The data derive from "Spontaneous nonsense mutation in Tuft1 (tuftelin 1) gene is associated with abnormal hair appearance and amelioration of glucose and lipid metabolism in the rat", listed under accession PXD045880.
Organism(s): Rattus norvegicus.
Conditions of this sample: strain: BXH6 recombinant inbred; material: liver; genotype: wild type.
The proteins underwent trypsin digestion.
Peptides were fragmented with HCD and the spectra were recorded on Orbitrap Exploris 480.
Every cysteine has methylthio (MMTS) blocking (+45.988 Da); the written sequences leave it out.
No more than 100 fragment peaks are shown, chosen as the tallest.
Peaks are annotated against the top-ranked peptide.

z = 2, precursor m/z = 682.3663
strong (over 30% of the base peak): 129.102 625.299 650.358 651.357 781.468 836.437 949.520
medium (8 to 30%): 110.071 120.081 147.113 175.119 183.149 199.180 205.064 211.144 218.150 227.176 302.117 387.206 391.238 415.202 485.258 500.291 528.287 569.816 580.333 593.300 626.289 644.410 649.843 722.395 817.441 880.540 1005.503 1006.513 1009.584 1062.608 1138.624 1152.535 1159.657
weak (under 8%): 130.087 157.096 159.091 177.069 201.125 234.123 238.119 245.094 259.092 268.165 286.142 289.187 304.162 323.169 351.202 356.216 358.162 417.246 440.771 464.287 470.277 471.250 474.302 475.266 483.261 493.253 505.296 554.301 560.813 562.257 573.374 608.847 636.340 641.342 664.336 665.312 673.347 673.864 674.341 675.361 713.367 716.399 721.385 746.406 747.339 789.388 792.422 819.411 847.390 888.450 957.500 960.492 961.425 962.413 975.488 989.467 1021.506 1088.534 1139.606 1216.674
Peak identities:
y1 +R: 175.119
y2 +E: 304.162
y3 +L: 417.246
y4 +H: 554.301
y5 +P: 651.357
y6 +A: 722.395
y7 +N: 836.437
y8 +I: 949.520
y8 2+: 475.266
y9 +L: 1062.608
y10 +P: 1159.657
y10 2+: 580.333
y11 +G: 1216.674
y11 2+: 608.847
b2 +M[Oxidation]G: 205.064
b3 +P: 302.117
b4 +L: 415.202
b5 +I: 528.287
b7 +NA: 713.367
y7-NH3: 819.411
b3-CH4SO: 238.119
b4-CH4SO: 351.202
b5-CH4SO: 464.287
b6-NH3: 625.299
a2: 177.069
a4: 387.206
a5: 500.291
prec-CH4SO 2+: 650.358
prec-H2O 2+: 673.347
int PL-CO: 183.149
int PL: 211.144
int GPL: 268.165
Imm-H: 110.071
Best match: M[Oxidation]GPLINAPHLER
Confidence: 99%
Alternative assignments: n/a
Modifications: oxidation on M1
Elemental formula: C59H98N18O17S
Monoisotopic mass: 1362.7078 Da
Cleavages seen: 11 of 11
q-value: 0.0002
Protein's organism: Rattus norvegicus
Order not shown by the fragments: none
Likely also present: LIEEVHAVVTVR, 2+, precursor 682.90. Ions: b2 227.176, b3 356.216, y4 474.302, b4 485.258, y5 573.374, y6 644.410, b6 721.385, y7 781.468, b7 792.422, y8 880.540, y9 1009.584, y10 1138.624